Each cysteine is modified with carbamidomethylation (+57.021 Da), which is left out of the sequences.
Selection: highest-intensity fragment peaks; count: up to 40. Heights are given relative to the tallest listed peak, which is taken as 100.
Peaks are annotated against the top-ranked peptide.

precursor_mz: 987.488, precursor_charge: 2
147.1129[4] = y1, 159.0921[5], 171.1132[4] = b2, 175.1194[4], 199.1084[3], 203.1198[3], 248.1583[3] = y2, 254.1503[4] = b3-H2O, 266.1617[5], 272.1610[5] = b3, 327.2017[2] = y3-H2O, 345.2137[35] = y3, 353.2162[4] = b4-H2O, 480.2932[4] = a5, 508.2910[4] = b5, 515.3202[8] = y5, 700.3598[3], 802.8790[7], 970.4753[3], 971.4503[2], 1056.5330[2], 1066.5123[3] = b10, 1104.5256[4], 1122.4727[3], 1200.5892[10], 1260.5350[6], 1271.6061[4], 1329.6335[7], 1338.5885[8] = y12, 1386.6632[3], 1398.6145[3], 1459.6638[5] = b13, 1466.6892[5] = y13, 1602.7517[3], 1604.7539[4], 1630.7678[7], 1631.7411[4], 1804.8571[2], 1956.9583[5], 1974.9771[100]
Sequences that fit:
1. AVTVHKDEADMFDGLPTK, probability 99%
Calculated monoisotopic mass: 1972.9564 Da
Matched intensity: 32%
Bond coverage: 9 of 17
Order not fixed by the main ion series: A1-V2, V4-H5, D7-D10, M11-D13, G14-L15

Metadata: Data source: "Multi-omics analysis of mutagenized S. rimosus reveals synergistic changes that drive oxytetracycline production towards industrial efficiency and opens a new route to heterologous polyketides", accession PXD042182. Organism(s): Streptomyces rimosus subsp. rimosus. Sample conditions: material: cells. Digested with trypsin. Acquisition was done on Q Exactive HF. Fragment peaks have been charge-reduced to 1+ wherever their charge could be determined.